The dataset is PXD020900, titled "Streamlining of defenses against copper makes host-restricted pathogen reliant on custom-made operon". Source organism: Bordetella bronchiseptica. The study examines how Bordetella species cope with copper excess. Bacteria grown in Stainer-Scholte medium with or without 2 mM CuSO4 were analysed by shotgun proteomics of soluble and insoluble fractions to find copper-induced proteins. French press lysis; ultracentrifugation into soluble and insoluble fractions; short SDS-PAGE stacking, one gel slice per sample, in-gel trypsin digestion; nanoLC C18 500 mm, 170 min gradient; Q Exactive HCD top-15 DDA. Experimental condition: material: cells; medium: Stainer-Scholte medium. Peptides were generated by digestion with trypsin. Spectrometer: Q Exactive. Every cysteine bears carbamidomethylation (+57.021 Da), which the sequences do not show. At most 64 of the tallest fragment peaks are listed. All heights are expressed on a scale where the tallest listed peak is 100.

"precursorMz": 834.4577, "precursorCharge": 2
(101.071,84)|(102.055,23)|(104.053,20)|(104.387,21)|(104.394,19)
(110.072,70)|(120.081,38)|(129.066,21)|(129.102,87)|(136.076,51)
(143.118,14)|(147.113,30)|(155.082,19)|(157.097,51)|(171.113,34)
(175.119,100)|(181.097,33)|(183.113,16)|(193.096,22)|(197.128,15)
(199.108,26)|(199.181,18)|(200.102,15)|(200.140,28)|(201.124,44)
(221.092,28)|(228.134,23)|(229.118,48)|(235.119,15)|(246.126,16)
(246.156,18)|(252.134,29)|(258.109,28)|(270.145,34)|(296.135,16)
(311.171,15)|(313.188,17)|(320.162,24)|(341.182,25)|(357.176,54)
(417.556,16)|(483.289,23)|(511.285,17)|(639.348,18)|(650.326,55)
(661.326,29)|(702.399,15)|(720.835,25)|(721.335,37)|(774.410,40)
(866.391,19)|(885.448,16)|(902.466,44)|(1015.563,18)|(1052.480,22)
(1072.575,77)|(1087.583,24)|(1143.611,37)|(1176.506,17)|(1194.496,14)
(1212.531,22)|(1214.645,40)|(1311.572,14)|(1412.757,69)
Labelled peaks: 175.119 -> y1 +R, 246.156 -> y2 +A, 661.326 -> y6, 774.410 -> y7 +L, 902.466 -> y8 +Q, 1072.575 -> y10 +GL, 1143.611 -> y11 +A, 1214.645 -> y12 +A, 1412.757 -> y14 +PT, 157.097 -> b2 +GV, 885.448 -> y8-NH3, 129.102 -> a2, 200.102 -> int. AAG, 252.134 -> int. PTA-H2O, 270.145 -> int. PTA, 313.188 -> int. AAGL, 341.182 -> int. PTAA, 511.285 -> int. PTAAGL, 101.071 -> Q immonium, 102.055 -> E immonium
Assignment: GVVPTAAGLQLSEQAAR
Estimated confidence: 0.99
Calculated monoisotopic mass: 1666.9002 Da
Mass error: +0.4 ppm
Explained intensity: 43%
Backbone bonds with an ion: 10 of 16
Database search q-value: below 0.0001
Protein: LysR substrate-binding domain protein (L490_0730, A0ABR4RGD7)
Taxon: Bordetella bronchiseptica
Order taken from the database: G1-V2, P4-T5, G8-L9, S12-A15